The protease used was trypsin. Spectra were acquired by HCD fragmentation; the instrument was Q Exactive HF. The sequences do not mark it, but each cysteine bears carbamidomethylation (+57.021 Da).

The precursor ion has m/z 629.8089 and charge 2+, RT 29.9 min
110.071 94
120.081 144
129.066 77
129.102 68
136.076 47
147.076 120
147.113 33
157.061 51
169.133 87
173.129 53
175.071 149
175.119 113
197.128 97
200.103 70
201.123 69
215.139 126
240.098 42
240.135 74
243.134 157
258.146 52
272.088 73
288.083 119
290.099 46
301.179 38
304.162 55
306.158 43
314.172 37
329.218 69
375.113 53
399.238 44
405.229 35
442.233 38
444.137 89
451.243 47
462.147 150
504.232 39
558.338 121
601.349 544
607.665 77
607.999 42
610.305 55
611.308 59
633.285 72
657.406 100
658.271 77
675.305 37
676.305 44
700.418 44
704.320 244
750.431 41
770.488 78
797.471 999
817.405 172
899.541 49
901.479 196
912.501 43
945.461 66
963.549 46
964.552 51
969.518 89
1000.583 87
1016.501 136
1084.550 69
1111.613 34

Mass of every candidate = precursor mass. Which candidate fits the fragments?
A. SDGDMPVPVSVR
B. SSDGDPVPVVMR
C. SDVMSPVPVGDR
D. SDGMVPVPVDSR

B, SSDGDPVPVVMR. Matching b and y ions: 2 for A, 14 for B, 1 for C and 1 for D.

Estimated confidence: 99%
Ions assigned: 147.076 (a2) | 157.061 (b2-H2O) | 169.133 (internal-PV-CO) | 175.071 (b2) | 175.119 (y1) | 197.128 (internal-PV) | 272.088 (b3-H2O) | 288.083 (internal-DGD) | 290.099 (b3) | 306.158 (y2) | 375.113 (internal-SDGD) | 399.238 (y7^2+) | 405.229 (y3) | 444.137 (b5-H2O) | 462.147 (b5) | 601.349 (y5) | 658.271 (b7) | 700.418 (y6) | 797.471 (y7) | 912.501 (y8) | 969.518 (y9) | 1084.550 (y10)
Another precursor seems to contribute: EQTELVAQALR/2 at m/z 629.34, with 558.338 (y5) | 657.406 (y6) | 770.488 (y7) | 1000.583 (y9)